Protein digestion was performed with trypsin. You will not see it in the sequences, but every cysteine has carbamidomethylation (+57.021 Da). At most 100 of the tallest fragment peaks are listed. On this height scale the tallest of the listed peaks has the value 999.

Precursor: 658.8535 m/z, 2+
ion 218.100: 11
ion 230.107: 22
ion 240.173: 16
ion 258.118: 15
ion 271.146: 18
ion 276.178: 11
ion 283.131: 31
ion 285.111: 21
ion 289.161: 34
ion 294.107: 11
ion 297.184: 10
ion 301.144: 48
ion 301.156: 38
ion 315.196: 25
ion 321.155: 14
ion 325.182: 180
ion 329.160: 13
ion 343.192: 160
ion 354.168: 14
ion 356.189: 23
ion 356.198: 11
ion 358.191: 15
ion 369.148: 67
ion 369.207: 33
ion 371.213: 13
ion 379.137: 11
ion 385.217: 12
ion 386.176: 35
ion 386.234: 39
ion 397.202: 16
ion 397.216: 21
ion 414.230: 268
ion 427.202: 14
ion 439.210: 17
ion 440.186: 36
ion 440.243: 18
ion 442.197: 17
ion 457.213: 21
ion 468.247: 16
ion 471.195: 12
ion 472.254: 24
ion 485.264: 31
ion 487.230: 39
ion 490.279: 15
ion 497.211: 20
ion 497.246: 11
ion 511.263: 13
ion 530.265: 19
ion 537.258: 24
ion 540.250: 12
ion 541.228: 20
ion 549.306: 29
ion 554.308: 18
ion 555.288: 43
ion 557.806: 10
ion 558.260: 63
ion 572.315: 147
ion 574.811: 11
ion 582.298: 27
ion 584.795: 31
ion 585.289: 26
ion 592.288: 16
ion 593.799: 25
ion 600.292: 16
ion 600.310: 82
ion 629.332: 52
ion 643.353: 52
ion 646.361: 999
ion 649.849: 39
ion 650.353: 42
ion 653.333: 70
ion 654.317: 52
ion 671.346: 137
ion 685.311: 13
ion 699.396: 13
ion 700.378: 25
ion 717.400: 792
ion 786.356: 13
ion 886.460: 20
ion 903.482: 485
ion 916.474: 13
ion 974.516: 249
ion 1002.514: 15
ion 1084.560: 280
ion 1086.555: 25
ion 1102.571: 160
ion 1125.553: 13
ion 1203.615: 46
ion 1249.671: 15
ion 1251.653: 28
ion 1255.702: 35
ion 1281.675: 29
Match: LTQAWAPFINR (high, 99%)
Mods: none
Elemental formula: C62H93N17O15
Error: -8.5 ppm
Bond coverage: 8 of 10
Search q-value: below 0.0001
Neutral mass: 1315.692 Da
Order not fixed by the main ion series: F8-I9, N10-R11
Interpreted peaks:
289.161 y2 +NR
549.306 y4 +FI
646.361 y5 +P
717.400 y6 +A
903.482 y7 +W
974.516 y8 +A
1102.571 y9 +Q
1203.615 y10 +T
343.192 b3 +LTQ
414.230 b4 +A
600.310 b5 +W
671.346 b6 +A
385.217 y3-NH3
629.332 y5-NH3
700.378 y6-NH3
886.460 y7-NH3
593.799 y10-NH3++
325.182 b3-H2O
397.202 b4-NH3
582.298 b5-H2O
653.333 b6-H2O
654.317 b6-NH3
1125.553 b10-NH3
315.196 a3
386.234 a4
572.315 a5
643.353 a6
649.849 prec-H2O++
650.353 prec-NH3++
329.160 internal AWA
386.176 internal QAW
457.213 internal QAWA
472.254 internal PFIN